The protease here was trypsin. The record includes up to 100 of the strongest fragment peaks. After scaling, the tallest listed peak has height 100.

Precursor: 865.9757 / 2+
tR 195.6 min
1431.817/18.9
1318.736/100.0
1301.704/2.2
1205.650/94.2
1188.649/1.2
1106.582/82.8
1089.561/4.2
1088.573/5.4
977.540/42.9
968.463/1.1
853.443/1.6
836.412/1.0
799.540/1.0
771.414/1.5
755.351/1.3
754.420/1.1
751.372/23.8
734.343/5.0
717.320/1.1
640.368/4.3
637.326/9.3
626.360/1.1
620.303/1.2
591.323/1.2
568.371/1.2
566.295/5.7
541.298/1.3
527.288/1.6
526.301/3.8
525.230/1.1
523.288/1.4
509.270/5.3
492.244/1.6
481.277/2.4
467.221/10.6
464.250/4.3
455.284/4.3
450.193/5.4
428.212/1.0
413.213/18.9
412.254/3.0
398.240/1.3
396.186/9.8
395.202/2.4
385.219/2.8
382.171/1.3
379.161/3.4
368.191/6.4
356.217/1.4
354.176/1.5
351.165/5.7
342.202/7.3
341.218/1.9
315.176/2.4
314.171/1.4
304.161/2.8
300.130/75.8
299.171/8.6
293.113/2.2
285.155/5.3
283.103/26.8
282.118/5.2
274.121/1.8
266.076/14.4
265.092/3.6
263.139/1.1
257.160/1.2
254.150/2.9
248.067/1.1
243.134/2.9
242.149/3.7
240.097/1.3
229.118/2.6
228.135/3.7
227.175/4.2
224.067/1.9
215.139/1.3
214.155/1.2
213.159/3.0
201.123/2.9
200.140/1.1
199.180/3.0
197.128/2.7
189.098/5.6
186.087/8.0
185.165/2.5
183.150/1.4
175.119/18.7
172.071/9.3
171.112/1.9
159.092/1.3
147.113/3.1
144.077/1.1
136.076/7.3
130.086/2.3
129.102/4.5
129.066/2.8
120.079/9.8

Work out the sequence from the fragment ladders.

The precursor ion at m/z 865.9757 carries charge 2+, so its neutral mass is 1729.937 Da.

y series, read from the C-terminus, starting from water plus a proton (19.018):
y1 175.119: +156.101 = R
y2 304.161: +129.042 = E
y3 467.221: +163.060 = Y
y4 566.295: +99.074 = V
y5 637.326: +71.031 = A
y6 751.372: +114.046 = N
y8 977.540: +226.168 = possibly L/I + L/I
y9 1106.582: +129.042 = E
y10 1205.650: +99.068 = V
y11 1318.736: +113.086 = L/I
y12 1431.817: +113.081 = L/I
From the last y ion to the whole peptide (MH+): 299.13 = a stretch of undetermined residues

b ladder from the N-terminus, baseline proton = 1.007:
b2 172.071: +171.064 = maybe G + N; order not shown
b3 300.130: +128.059 = Q
b4 413.213: +113.083 = L/I
b5 526.301: +113.088 = L/I

The steps fix [171.064]QLLVE[226.168]NAVYER, where a mass stands for residues that they leave open. Each L may be isoleucine.

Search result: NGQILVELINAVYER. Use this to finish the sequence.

NG accounts for the 171.064 gap (calc. 171.064).
LI accounts for the 226.168 gap (calc. 226.168).
The whole peptide comes to 1729.936 Da, against 1729.937 measured.

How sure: 0.99
Assignments: [(1318.74, "y11"), (1205.65, "y10"), (1106.58, "y9"), (300.13, "b3"), (977.54, "y8"), (283.10, "b3-NH3"), (751.37, "y6"), (413.21, "b4"), (1431.82, "y12"), (175.12, "y1"), (467.22, "y3"), (396.19, "b4-NH3"), (637.33, "y5"), (172.07, "b2"), (299.17, "internal-GQI"), (186.09, "internal-GQ"), (342.20, "internal-LVE"), (136.08, "Y immonium"), (566.30, "y4"), (1088.57, "y9-H2O"), (285.16, "internal-NAV"), (509.27, "b5-NH3"), (282.12, "b3-H2O"), (734.34, "y6-NH3"), (455.28, "internal-ILVE"), (1089.56, "y9-NH3"), (227.18, "internal-IL"), (526.30, "b5"), (228.14, "internal-IN"), (242.15, "internal-QI"), (213.16, "internal-LV"), (412.25, "internal-GQIL"), (199.18, "internal-IL-CO"), (201.12, "internal-VE-CO"), (243.13, "internal-EL"), (385.22, "a4"), (304.16, "y2"), (229.12, "internal-VE"), (185.17, "internal-LV-CO"), (395.20, "b4-H2O"), (1301.70, "y11-NH3"), (293.11, "internal-YE"), (341.22, "internal-LIN"), (171.11, "internal-AV"), (356.22, "internal-ELI"), (215.14, "internal-EL-CO"), (398.24, "internal-INAV"), (214.16, "internal-QI-CO"), (620.30, "y5-NH3"), (144.08, "a2"), (263.14, "internal-VY"), (200.14, "internal-IN-CO")]